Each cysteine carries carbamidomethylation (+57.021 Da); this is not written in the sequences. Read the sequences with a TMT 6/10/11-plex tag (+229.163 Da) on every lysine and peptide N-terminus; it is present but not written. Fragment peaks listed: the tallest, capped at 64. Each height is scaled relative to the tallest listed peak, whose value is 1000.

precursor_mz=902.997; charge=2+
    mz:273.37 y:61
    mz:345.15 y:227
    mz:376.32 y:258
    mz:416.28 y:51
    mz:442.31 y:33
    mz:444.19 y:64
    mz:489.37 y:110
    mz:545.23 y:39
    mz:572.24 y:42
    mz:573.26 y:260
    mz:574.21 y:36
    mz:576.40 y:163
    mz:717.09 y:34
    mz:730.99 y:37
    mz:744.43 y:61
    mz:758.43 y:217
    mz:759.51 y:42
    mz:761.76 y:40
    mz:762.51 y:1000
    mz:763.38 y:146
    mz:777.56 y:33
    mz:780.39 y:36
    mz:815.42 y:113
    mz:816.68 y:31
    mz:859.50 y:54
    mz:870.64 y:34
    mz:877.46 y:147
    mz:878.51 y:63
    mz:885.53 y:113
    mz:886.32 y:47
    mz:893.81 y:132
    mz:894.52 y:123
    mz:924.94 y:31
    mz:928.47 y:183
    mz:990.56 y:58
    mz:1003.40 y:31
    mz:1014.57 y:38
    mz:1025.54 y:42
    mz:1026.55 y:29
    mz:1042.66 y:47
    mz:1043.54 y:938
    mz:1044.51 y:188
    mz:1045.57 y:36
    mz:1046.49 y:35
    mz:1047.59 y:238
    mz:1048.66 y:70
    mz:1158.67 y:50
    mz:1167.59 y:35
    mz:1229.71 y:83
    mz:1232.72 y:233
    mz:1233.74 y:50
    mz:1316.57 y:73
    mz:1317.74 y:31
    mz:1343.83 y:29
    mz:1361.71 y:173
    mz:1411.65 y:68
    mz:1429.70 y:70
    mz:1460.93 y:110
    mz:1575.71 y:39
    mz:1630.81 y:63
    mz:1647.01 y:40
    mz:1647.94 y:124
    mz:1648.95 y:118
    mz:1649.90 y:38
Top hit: DVEGQGLDWSLK (99%)
Chemical formula: C75[13C]8H131N17[15N]2O25
Theoretical neutral mass: 1803.9773 Da
Share of listed intensity explained: 82%
Bond coverage: 10 of 11
Species: Homo sapiens
Peptide ends: one end was not made by the enzyme
Fragment ions:
    mz:273.37 y:61 ann:unassigned
    mz:345.15 y:227 ann:b1
    mz:376.32 y:258 ann:y1
    mz:416.28 y:51 ann:a2
    mz:442.31 y:33 ann:unassigned
    mz:444.19 y:64 ann:b2
    mz:489.37 y:110 ann:y2
    mz:545.23 y:39 ann:a3
    mz:572.24 y:42 ann:unassigned
    mz:573.26 y:260 ann:b3
    mz:574.21 y:36 ann:b3 M+1
    mz:576.40 y:163 ann:y3
    mz:717.09 y:34 ann:unassigned
    mz:730.99 y:37 ann:y11 2+
    mz:744.43 y:61 ann:y4-H2O
    mz:758.43 y:217 ann:b5
    mz:759.51 y:42 ann:b5 M+1
    mz:761.76 y:40 ann:unassigned
    mz:762.51 y:1000 ann:y4
    mz:763.38 y:146 ann:y4 M+1
    mz:777.56 y:33 ann:unassigned
    mz:780.39 y:36 ann:unassigned
    mz:815.42 y:113 ann:b6
    mz:816.68 y:31 ann:unassigned
    mz:859.50 y:54 ann:y5-H2O
    mz:870.64 y:34 ann:unassigned
    mz:877.46 y:147 ann:y5
    mz:878.51 y:63 ann:y5 M+1
    mz:885.53 y:113 ann:unassigned
    mz:886.32 y:47 ann:unassigned
    mz:893.81 y:132 ann:prec-H2O 2+
    mz:894.52 y:123 ann:unassigned
    mz:924.94 y:31 ann:unassigned
    mz:928.47 y:183 ann:b7
    mz:990.56 y:58 ann:y6
    mz:1003.40 y:31 ann:unassigned
    mz:1014.57 y:38 ann:unassigned
    mz:1025.54 y:42 ann:b8-H2O
    mz:1026.55 y:29 ann:unassigned
    mz:1042.66 y:47 ann:unassigned
    mz:1043.54 y:938 ann:b8
    mz:1044.51 y:188 ann:b8 M+1
    mz:1045.57 y:36 ann:unassigned
    mz:1046.49 y:35 ann:unassigned
    mz:1047.59 y:238 ann:y7
    mz:1048.66 y:70 ann:y7 M+1
    mz:1158.67 y:50 ann:y8-NH3
    mz:1167.59 y:35 ann:unassigned
    mz:1229.71 y:83 ann:b9
    mz:1232.72 y:233 ann:y9
    mz:1233.74 y:50 ann:y9 M+1
    mz:1316.57 y:73 ann:b10
    mz:1317.74 y:31 ann:b10 M+1
    mz:1343.83 y:29 ann:y10-H2O
    mz:1361.71 y:173 ann:y10
    mz:1411.65 y:68 ann:b11-H2O
    mz:1429.70 y:70 ann:b11
    mz:1460.93 y:110 ann:y11
    mz:1575.71 y:39 ann:unassigned
    mz:1630.81 y:63 ann:unassigned
    mz:1647.01 y:40 ann:unassigned
    mz:1647.94 y:124 ann:unassigned
    mz:1648.95 y:118 ann:unassigned
    mz:1649.90 y:38 ann:unassigned

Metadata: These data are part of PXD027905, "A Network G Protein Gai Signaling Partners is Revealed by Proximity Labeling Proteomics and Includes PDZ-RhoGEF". Sample origin: Homo sapiens. Reduction with DTT, chloroacetamide alkylation, trypsin digestion, C18 desalting, TMT10plex labeling, pooled, high-pH reversed-phase fractionation into 8 fractions; nano-LC C18 50 cm, Orbitrap Fusion, multinotch SPS-MS3 quantitation. The digesting enzyme was trypsin. Instrument and fragmentation method: Orbitrap Fusion, CID. Fragment masses are of low resolution, good to about 0.5 m/z.